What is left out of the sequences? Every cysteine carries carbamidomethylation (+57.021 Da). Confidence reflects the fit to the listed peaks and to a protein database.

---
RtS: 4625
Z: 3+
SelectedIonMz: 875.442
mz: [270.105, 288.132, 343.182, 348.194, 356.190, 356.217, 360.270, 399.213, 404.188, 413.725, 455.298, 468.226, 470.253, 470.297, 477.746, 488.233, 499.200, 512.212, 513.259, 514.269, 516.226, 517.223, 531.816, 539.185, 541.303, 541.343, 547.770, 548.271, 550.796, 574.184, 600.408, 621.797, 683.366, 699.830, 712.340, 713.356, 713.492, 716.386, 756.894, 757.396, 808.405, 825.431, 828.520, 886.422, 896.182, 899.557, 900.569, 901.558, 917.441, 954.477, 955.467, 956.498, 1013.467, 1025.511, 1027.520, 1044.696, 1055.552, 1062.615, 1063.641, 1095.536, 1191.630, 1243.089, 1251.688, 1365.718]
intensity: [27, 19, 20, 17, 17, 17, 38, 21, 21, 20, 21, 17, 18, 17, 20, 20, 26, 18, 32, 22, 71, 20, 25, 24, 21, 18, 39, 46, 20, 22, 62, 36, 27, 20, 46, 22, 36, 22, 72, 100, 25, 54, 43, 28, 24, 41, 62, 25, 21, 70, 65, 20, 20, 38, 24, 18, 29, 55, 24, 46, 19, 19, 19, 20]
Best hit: NQLCPVIEASFN[+0.9840]GMYADLLQLVK
P(correct): 80%
What each peak is: 356.19 (b3), 470.30 (y4-17), 488.23 (a4), 499.20 (b4-17), 516.23 (b4), 531.82 (y9^2+), 600.41 (y5), 683.37 (y12^2+), 712.34 (b6), 713.49 (y6), 756.89 (y13^2+), 757.40 (y13^2+ iso1), 808.41 (b7-17), 825.43 (b7), 828.52 (y7), 899.56 (y8), 954.48 (b8), 1025.51 (b9), 1062.62 (y9), 1191.63 (y21^2+), 1365.72 (y12)

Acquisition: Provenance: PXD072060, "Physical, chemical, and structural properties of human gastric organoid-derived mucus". Species in the dataset: Homo sapiens and Sus scrofa domesticus. Sample conditions: material: bioengineered gastric mucus (organoid air-liquid interface monolayer); strain: gastric organoid. The digest was prepared with trypsin. The data come from Bruker Daltonics timsTOF series.